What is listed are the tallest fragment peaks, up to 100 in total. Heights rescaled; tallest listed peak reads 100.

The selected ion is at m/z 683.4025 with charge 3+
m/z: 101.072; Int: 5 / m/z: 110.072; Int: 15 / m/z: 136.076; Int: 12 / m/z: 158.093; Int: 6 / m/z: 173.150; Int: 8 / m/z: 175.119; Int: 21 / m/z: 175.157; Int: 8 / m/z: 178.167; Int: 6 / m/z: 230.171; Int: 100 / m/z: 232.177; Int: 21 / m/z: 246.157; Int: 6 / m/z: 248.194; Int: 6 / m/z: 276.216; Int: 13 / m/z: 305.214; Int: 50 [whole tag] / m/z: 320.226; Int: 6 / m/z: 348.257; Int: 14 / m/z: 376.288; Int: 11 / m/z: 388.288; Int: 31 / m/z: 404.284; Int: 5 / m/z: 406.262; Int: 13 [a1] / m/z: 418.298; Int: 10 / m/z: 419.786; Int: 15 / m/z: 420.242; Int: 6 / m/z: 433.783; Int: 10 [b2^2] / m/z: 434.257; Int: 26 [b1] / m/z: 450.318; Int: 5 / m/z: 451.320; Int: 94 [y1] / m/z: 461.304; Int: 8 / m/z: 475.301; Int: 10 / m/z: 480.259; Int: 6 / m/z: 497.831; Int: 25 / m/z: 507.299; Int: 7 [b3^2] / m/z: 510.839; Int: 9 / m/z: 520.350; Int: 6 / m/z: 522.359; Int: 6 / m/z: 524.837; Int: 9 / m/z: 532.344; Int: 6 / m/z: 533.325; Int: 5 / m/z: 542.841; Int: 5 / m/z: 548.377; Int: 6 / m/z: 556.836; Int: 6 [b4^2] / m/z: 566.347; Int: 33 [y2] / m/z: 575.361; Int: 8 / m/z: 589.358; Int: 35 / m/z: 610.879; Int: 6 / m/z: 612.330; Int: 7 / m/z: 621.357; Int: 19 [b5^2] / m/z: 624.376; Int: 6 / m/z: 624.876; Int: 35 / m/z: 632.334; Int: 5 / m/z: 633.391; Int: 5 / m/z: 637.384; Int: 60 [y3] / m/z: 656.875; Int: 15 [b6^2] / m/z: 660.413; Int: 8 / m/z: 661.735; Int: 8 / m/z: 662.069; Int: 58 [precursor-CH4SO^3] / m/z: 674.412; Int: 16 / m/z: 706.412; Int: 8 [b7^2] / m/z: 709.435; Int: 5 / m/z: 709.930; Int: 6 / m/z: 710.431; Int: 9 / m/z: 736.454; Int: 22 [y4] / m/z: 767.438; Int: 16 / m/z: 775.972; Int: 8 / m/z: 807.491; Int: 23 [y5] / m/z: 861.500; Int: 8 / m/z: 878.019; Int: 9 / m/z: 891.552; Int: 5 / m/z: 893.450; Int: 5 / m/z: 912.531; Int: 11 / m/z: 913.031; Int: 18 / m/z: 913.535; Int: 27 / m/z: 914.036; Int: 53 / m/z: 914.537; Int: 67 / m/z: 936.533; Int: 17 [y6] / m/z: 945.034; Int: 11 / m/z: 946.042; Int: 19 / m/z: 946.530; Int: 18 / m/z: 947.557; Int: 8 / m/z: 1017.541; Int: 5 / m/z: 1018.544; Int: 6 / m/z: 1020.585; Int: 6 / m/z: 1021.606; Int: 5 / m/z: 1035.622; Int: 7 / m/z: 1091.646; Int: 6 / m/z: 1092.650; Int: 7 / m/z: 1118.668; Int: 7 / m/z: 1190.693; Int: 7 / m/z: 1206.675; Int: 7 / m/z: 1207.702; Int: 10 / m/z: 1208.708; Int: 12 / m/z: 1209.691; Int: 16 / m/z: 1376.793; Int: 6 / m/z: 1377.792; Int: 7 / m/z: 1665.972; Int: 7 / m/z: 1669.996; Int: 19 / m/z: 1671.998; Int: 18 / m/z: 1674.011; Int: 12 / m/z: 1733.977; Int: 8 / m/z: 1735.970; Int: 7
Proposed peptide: (tmtpro)-EK(tmtpro)M(ox)VEAVADK(tmtpro), 99%
Chemical formula: C71[13C]21H157N15[15N]6O27S
Backbone bonds with an ion: 9 of 9
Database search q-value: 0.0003
Residues the ladder does not order: none

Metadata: The sample was obtained from Arabidopsis thaliana. Experimental condition: material: seedlings; medium: MS solid medium. Proteins were proteolysed with trypsin. MS/MS on Q Exactive HF, fragmentation by HCD.